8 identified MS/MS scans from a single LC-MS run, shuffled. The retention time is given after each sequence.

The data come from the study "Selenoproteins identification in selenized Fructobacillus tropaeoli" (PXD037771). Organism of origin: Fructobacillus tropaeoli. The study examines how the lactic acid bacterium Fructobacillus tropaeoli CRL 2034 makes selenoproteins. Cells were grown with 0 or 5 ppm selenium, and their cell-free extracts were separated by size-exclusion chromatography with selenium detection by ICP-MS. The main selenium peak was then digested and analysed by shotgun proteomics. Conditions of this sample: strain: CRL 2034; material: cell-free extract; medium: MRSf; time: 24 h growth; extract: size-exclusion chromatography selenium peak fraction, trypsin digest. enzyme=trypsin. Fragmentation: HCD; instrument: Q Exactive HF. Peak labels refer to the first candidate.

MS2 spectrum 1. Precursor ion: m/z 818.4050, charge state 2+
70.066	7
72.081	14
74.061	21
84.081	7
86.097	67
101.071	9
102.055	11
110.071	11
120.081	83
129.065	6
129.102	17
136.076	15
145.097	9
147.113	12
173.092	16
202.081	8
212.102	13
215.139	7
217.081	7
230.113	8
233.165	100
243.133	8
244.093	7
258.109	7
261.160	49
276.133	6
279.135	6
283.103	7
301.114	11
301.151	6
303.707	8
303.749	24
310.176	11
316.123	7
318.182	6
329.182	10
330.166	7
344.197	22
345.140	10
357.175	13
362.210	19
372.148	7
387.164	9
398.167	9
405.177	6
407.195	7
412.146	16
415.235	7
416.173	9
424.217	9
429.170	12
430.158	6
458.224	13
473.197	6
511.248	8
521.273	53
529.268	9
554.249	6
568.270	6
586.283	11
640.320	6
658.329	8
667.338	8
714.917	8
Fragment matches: 147.113 is y1 +K, 310.176 is y2 +Y, 424.217 is y3 +N, 521.273 is y4 +P, 658.329 is y5 +H, 261.160 is b2 +FL, 362.210 is b3 +T, 129.102 is y1-H2O, 407.195 is y3-NH3, 344.197 is b3-H2O, 415.235 is b4-H2O, 233.165 is a2, 145.097 is TA-CO internal, 173.092 is TA internal, 212.102 is PN internal, 215.139 is LT internal, 217.081 is ES internal, 70.066 is immonium P, 72.081 is immonium V, 74.061 is immonium T, 84.081 is immonium K-NH3, 86.097 is immonium L/I, 102.055 is immonium E, 110.071 is immonium H, 120.081 is immonium F, 136.076 is immonium Y
Rank 1: FLTATESEVHPNYK
Chance of being right: 99%
RT (min): 37.4

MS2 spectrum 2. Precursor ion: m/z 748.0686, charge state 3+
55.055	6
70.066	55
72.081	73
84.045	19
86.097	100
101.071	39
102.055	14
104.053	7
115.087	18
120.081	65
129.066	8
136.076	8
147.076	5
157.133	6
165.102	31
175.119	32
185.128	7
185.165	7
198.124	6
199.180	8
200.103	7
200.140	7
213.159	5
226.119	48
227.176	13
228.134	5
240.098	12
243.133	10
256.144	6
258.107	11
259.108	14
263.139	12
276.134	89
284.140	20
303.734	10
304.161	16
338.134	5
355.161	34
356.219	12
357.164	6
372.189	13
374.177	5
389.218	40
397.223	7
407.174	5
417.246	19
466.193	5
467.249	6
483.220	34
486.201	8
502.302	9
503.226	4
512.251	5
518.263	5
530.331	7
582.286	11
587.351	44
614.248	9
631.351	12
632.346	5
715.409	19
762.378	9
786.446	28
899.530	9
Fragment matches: 175.119 is y1 +R, 304.161 is y2 +E, 417.246 is y3 +I, 530.331 is y4 +L, 587.351 is y5 +G, 715.409 is y6 +Q, 786.446 is y7 +A, 899.530 is y8 +I, 276.134 is b2 +FQ, 389.218 is b3 +L, 502.302 is b4 +L, 631.351 is b5 +E, 762.378 is b6 +M, 259.108 is b2-NH3, 372.189 is b3-NH3, 157.133 is IA-CO internal, 185.128 is IA internal, 185.165 is VI-CO internal, 198.124 is PQ-CO internal, 199.180 is LL-CO internal, 200.103 is AQ internal, 200.140 is QV-CO internal, 213.159 is VI internal, 226.119 is PQ internal, 227.176 is LL internal, 228.134 is QV internal, 240.098 is QE-H2O internal, 243.133 is LE internal, 258.107 is QE internal, 355.161 is PQE internal, 356.219 is LLE internal, 483.220 is PQEQ internal, 486.201 is EMPQ internal, 582.286 is PQEQV internal, 70.066 is immonium P, 72.081 is immonium V, 84.045 is immonium E-H2O, 86.097 is immonium L/I, 101.071 is immonium Q, 102.055 is immonium E, 104.053 is immonium M, 120.081 is immonium F
Rank 1: FQLLEMPQEQVIAQGLIER
Chance of being right: 99%
RT (min): 69.2

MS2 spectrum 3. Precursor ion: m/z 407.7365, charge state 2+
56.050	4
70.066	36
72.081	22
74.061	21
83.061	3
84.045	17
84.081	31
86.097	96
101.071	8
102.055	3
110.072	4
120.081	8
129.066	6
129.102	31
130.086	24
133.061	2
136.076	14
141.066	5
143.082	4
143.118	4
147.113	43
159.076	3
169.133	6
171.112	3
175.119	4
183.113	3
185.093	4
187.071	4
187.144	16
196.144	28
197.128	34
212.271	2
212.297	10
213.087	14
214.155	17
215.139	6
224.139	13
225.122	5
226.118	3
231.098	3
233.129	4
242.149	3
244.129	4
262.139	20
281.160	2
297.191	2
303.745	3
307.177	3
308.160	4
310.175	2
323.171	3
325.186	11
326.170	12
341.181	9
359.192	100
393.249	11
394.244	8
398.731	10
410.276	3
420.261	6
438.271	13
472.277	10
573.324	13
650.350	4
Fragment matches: 147.113 is y1 +K, 262.139 is y2 +D, 359.192 is y3 +P, 472.277 is y4 +L, 573.324 is y5 +T, 242.149 is b2 +QL, 129.102 is y1-H2O, 130.086 is y1-NH3, 244.129 is y2-H2O, 341.181 is y3-H2O, 224.139 is b2-H2O, 225.122 is b2-NH3, 325.186 is b3-H2O, 326.170 is b3-NH3, 438.271 is b4-H2O, 650.350 is b6-H2O, 101.071 is a1, 214.155 is a2, 398.731 is precursor-H2O++, 185.093 is PD-CO internal, 187.144 is LT-CO internal, 197.128 is LT-H2O internal, 213.087 is PD internal, 215.139 is LT internal, 70.066 is immonium P, 74.061 is immonium T, 84.045 is immonium Q-NH3, 84.081 is immonium K-NH3, 86.097 is immonium L/I
Rank 1: QLTLPDK
Chance of being right: 99%
RT (min): 34.9

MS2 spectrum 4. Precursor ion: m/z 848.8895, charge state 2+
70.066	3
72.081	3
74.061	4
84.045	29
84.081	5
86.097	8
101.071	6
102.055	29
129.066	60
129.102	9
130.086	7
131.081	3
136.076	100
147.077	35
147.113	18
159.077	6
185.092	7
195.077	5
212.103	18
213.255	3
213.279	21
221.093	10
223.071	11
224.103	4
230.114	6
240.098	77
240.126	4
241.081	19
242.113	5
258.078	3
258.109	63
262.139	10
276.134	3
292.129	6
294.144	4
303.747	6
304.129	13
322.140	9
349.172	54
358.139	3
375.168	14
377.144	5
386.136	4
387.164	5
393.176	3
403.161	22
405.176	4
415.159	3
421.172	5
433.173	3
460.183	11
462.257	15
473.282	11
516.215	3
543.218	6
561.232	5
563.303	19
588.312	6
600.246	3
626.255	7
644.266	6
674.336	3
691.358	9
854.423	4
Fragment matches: 147.113 is y1 +K, 262.139 is y2 +D, 349.172 is y3 +S, 462.257 is y4 +I, 563.303 is y5 +T, 691.358 is y6 +Q, 854.423 is y7 +Y, 258.109 is b2 +EQ, 421.172 is b3 +Y, 129.102 is y1-H2O, 130.086 is y1-NH3, 674.336 is y6-NH3, 240.098 is b2-H2O, 241.081 is b2-NH3, 403.161 is b3-H2O, 460.183 is b4-H2O, 561.232 is b5-H2O, 102.055 is a1, 230.114 is a2, 393.176 is a3, 131.081 is GT-CO internal, 159.077 is GT internal, 221.093 is YG internal, 292.129 is QY internal, 304.129 is YGT-H2O internal, 322.140 is YGT internal, 74.061 is immonium T, 84.045 is immonium E-H2O, 84.081 is immonium K-NH3, 86.097 is immonium L/I, 101.071 is immonium Q, 136.076 is immonium Y
Rank 1: EQYGTTYYQTISDK
Chance of being right: 99%
RT (min): 39.7

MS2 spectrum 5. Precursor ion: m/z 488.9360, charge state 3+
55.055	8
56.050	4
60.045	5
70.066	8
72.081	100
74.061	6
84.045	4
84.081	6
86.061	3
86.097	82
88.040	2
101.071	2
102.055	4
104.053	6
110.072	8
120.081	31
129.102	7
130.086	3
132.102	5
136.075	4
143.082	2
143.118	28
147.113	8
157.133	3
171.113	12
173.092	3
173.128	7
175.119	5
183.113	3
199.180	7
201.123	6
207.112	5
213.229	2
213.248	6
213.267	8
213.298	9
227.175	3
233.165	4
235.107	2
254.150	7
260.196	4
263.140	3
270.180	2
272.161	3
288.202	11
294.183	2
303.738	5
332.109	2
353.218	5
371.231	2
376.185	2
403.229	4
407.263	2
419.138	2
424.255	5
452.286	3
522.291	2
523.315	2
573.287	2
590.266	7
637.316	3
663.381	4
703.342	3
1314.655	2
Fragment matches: 147.113 is y1 +K, 74.061 is y1++, 260.196 is y2 +L, 407.263 is y3 +F, 522.291 is y4 +D, 637.316 is y5 +D, 171.113 is b2 +GL, 270.180 is b3 +V, 129.102 is y1-H2O, 130.086 is y1-NH3, 424.255 is b5-H2O, 523.315 is b6-H2O, 143.118 is a2, 173.092 is AT internal, 173.128 is TV-CO internal, 183.113 is TV-H2O internal, 201.123 is TV internal, 254.150 is VAT-H2O internal, 272.161 is VAT internal, 332.109 is TDD internal, 371.231 is VATV internal, 376.185 is DFL internal, 419.138 is STDD internal, 60.045 is immonium S, 72.081 is immonium V, 84.081 is immonium K-NH3, 86.097 is immonium L/I, 88.040 is immonium D, 120.081 is immonium F
Rank 1: GLVATVVSTDDFLK
Chance of being right: 98%
RT (min): 61.6

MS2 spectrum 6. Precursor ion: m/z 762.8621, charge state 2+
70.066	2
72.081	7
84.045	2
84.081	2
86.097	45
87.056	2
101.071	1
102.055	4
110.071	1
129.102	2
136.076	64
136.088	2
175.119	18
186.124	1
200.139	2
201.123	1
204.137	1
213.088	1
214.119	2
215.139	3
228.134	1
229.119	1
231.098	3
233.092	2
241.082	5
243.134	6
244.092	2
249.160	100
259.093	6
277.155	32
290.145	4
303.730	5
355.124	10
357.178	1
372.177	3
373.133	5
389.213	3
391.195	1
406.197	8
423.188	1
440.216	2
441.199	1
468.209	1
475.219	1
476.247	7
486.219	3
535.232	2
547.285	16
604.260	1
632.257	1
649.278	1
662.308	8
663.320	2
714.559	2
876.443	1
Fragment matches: 175.119 is y1 +R, 290.145 is y2 +D, 389.213 is y3 +V, 476.247 is y4 +S, 547.285 is y5 +A, 662.308 is y6 +D, 876.443 is y8 +LT, 277.155 is b2 +YI, 406.197 is b3 +E, 649.278 is b5 +EN, 632.257 is b5-NH3, 249.160 is a2, 200.139 is NL-CO internal, 215.139 is LT internal, 228.134 is NL internal, 231.098 is EE-CO internal, 241.082 is EE-H2O internal, 243.134 is IE internal, 244.092 is EN internal, 259.093 is EE internal, 355.124 is EEN-H2O internal, 357.178 is ENL internal, 372.177 is IEE internal, 373.133 is EEN internal, 486.219 is IEEN internal, 72.081 is immonium V, 84.045 is immonium E-H2O, 86.097 is immonium L/I, 87.056 is immonium N, 102.055 is immonium E, 136.076 is immonium Y
Rank 1: YIEENLTDASVDR
Chance of being right: 99%
RT (min): 40.7

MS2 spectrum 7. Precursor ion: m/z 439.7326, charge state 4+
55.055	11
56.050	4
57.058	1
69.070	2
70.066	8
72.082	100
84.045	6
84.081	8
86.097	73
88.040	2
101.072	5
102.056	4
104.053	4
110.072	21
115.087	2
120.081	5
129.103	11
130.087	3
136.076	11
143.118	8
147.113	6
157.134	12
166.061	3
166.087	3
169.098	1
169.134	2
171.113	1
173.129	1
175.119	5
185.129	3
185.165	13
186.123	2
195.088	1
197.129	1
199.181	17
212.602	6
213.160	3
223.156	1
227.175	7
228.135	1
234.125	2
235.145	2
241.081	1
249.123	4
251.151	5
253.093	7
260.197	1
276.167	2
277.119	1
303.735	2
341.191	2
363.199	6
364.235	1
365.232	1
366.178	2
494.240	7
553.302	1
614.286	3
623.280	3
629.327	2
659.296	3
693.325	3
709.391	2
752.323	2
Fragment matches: 175.119 is y1 +R, 276.167 is y2 +T, 363.199 is y3 +S, 494.240 is y4 +M, 623.280 is y5 +E, 752.323 is y6 +E, 659.296 is y11++, 213.160 is b2 +VL, 185.165 is a2, 186.123 is GK internal, 199.181 is LL-CO internal, 223.156 is IH-CO internal, 227.175 is LL internal, 251.151 is IH internal, 253.093 is HD internal, 364.235 is LIH internal, 366.178 is IHD internal, 72.082 is immonium V, 84.045 is immonium E-H2O, 84.081 is immonium K-NH3, 86.097 is immonium L/I, 88.040 is immonium D, 101.072 is immonium Q, 102.056 is immonium E, 104.053 is immonium M, 110.072 is immonium H
Rank 1: VLLIHDGKQEEMSTR
Chance of being right: 99%
RT (min): 35.2

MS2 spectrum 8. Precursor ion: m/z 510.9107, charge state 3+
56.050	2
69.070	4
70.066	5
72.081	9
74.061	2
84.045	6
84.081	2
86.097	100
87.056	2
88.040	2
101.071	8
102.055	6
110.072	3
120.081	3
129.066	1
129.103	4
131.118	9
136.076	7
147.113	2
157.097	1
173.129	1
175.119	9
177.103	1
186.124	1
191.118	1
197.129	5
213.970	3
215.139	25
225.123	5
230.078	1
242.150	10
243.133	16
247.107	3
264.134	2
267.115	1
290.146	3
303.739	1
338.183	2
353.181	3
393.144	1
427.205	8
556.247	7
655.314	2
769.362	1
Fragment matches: 175.119 is y1 +R, 290.146 is y2 +D, 427.205 is y3 +H, 556.247 is y4 +E, 655.314 is y5 +V, 769.362 is y6 +N, 243.133 is b2 +IE, 225.123 is b2-H2O, 215.139 is a2, 230.078 is DN internal, 242.150 is LQ internal, 72.081 is immonium V, 84.045 is immonium E-H2O, 86.097 is immonium L/I, 87.056 is immonium N, 88.040 is immonium D, 101.071 is immonium Q, 102.055 is immonium E, 110.072 is immonium H, 136.076 is immonium Y
Rank 1: IELQYDNVEHDR
Chance of being right: 99%
RT (min): 36.1